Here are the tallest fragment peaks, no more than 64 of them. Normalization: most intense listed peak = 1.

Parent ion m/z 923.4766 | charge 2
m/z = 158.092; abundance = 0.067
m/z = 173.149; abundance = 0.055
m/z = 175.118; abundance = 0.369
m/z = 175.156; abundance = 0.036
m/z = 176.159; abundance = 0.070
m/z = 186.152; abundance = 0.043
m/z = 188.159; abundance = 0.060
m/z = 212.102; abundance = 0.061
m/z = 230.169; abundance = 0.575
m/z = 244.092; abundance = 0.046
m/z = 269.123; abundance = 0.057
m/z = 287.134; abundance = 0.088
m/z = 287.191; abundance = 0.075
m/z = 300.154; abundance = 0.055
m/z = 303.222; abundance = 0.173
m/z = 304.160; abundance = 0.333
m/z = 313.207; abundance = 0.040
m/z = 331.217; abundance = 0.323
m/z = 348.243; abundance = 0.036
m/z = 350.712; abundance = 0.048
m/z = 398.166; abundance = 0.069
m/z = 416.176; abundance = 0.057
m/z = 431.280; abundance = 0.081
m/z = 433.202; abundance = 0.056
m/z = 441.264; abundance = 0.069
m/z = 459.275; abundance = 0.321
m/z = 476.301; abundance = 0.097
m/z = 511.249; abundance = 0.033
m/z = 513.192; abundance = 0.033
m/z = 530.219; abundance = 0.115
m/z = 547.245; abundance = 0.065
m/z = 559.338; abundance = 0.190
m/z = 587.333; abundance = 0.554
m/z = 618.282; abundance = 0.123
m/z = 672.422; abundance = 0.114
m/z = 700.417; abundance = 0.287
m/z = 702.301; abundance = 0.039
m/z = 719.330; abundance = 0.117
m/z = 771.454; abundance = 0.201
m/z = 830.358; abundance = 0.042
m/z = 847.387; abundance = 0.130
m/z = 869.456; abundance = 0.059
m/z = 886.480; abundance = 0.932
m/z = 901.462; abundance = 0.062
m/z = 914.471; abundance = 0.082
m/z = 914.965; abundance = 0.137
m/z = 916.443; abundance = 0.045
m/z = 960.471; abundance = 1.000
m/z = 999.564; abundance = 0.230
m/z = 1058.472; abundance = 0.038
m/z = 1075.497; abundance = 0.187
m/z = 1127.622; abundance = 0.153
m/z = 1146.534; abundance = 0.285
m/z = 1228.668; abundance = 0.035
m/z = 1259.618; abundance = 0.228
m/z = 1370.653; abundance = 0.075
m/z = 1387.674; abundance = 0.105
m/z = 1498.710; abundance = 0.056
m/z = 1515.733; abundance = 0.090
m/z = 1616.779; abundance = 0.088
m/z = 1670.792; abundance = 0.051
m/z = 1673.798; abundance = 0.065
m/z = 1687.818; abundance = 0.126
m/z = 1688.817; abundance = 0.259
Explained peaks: y(1) (175.118); y(2) (304.160); y(3) (433.202); y(4) (547.245); y(5) (618.282); y(6) (719.330); y(7) (847.387); y(8) (960.471); y(9) (1075.497); y(10) (1146.534); y(11) (1259.618); y(12) (1387.674); y(13) (1515.733); b(1) (331.217); b(2) (459.275); b(3) (587.333); b(4) (700.417); b(5) (771.454); b(6) (886.480); b(7) (999.564); b(8) (1127.622); b(9) (1228.668); y(1)-NH3 (158.092); y(2)-NH3 (287.134); y(3)-NH3 (416.176); y(4)-NH3 (530.219); y(6)-NH3 (702.301); y(7)-NH3 (830.358); y(9)-NH3 (1058.472); y(12)-NH3 (1370.653); y(13)-NH3 (1498.710); b(2)-H2O (441.264); b(6)-NH3 (869.456); a(1) (303.222); a(2) (431.280); a(3) (559.338); a(4) (672.422); p-H2O^2 (914.471); p-NH3^2 (914.965); internal-NE (244.092); internal-LAD (300.154); intact tag (230.169)
Plausible peptides:
  [+229.1629]-TQQLADIQTANEER | 99%
Chemical formula: C73[13C]4H129N22[15N]O29 | Calculated monoisotopic mass: 1844.9431 Da | Matched intensity: 85% | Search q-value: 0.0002 | Protein: Protein lava lamp (lva, Q8MSS1)

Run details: Species sampled: Drosophila melanogaster. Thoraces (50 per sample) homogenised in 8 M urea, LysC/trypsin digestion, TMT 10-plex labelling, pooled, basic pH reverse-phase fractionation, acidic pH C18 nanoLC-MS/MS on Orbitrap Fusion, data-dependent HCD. Sample conditions: run type: fraction series; strain: w1118; material: thorax (skeletal muscle), male; mixed conditions: age 1 week and 8 weeks; fraction: 5. The digestion used trypsin. Instrument and fragmentation method: Orbitrap Fusion, HCD.